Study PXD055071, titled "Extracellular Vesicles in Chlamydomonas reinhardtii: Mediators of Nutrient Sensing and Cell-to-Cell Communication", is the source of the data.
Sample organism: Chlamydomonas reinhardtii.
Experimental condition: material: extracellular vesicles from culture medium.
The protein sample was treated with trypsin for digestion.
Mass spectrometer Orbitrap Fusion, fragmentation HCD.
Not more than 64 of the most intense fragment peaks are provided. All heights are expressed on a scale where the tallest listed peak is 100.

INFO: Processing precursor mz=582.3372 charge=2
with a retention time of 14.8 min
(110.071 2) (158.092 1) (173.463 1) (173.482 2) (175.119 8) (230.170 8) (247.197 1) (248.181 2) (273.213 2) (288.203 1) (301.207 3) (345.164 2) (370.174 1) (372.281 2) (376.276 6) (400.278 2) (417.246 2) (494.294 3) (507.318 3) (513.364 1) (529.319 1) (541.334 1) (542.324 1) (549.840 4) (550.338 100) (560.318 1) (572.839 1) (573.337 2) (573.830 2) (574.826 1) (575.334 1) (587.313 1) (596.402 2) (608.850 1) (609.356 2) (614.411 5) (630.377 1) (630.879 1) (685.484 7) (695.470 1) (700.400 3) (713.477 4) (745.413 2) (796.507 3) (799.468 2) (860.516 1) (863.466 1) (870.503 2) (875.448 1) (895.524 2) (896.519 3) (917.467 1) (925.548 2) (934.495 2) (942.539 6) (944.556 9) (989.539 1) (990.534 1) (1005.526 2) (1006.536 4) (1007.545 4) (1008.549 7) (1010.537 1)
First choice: (tmt)-AVLTVM(ox)ER
Confidence: 90%
Mods: a TMT 6/10/11-plex tag on the N-terminus and oxidation on M6
Calculated mass: 1162.6583 Da
Matched intensity: 63%
Protein's organism: Chlamydomonas reinhardtii
Order taken from the database: none
Assignments: y1 at 175.119, y7 at 863.466, b1 at 301.207, b2 at 400.278, b3 at 513.364, b4 at 614.411, b5 at 713.477, b6 at 860.516, b7 at 989.539, y1-17 at 158.092, y5-64 at 587.313, y6-64 at 700.400, y7-64 at 799.468, b4-18 at 596.402, b5-18 at 695.470, a1 at 273.213, a2 at 372.281, a5 at 685.484, precursor-64^2 at 550.338, precursor-18^2 at 573.337, precursor-17^2 at 573.830, tag ion at 230.170, b7 isotope at 990.534